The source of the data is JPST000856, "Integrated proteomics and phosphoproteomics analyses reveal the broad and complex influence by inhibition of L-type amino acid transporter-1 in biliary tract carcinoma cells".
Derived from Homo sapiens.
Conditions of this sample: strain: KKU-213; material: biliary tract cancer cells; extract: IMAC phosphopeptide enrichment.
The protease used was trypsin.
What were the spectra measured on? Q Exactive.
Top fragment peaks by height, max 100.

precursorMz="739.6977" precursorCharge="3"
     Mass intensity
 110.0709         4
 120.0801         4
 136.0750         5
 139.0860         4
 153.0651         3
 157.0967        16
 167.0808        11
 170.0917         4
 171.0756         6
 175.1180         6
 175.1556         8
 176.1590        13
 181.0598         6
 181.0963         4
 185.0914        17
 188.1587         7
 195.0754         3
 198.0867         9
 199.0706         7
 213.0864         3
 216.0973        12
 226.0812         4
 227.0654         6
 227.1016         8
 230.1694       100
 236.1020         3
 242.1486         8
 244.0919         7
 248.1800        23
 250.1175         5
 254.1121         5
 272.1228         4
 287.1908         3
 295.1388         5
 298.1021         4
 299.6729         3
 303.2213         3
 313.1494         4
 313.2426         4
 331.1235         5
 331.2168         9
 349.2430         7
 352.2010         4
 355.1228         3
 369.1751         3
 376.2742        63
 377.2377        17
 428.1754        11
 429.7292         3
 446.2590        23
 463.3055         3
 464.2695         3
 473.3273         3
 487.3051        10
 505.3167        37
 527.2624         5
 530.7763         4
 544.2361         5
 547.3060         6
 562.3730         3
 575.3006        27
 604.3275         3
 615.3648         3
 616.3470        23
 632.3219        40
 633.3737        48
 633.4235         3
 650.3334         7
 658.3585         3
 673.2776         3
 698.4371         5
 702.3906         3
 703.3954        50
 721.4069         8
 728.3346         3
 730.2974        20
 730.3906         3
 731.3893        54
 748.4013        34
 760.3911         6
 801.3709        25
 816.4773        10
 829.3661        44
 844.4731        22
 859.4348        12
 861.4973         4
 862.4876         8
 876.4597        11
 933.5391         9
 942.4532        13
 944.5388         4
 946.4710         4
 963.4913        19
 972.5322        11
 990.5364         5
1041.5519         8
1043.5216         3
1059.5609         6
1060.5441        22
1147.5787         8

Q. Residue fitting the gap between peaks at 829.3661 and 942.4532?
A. The step is 113.0871; leucine or isoleucine (L/I) has residue mass 113.0841 and matches it.

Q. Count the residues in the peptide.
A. A total of 15 residues.

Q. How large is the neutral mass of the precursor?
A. 2216.071 Da, where the mass equals 3 times (m/z − 1.00728).

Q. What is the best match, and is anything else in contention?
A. (tmt)-FS(ph)EGVLQSPSQDQEK(tmt)
Confidence in the match: 0.99

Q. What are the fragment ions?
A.
120.0801: imm F
157.0967: int GV
167.0808: int SP-H2O
185.0914: int SP
198.0867: int QS-H2O
216.0973: int QS
230.1694: whole tag
242.1486: int LQ
244.0919: int QD
254.1121: int SPS-H2O
272.1228: int SPS
295.1388: int QSP-H2O
313.1494: int QSP
331.1235: int SQD
349.2430: a1+
376.2742: y1+
377.2377: b1+
428.1754: int PSQD
429.7292: y5-H2O++
446.2590: b2-H3PO4+
487.3051: y2-H2O+
505.3167: y2+
530.7763: y7++
544.2361: b2+
575.3006: b3-H3PO4+
615.3648: y3-H2O+
616.3470: y3-NH3+
632.3219: b4-H3PO4+
633.3737: y3+
673.2776: b3+
730.2974: b4+
730.3906: y4-H2O+
731.3893: b5-H3PO4+
748.4013: y4+
801.3709: a5+
829.3661: b5+
844.4731: b6-H3PO4+
859.4348: y5-NH3+
876.4597: y5+
942.4532: b6+
946.4710: y6-NH3+
963.4913: y6+
972.5322: b7-H3PO4+
1043.5216: y7-NH3+
1059.5609: b8-H3PO4+
1060.5441: y7+
1147.5787: y8+

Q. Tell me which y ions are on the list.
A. y1, y2, y3, y4, y5, y6, y7 and y8.

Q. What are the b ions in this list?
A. b1, b2, b3, b4, b5 and b6.

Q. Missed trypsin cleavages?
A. Zero.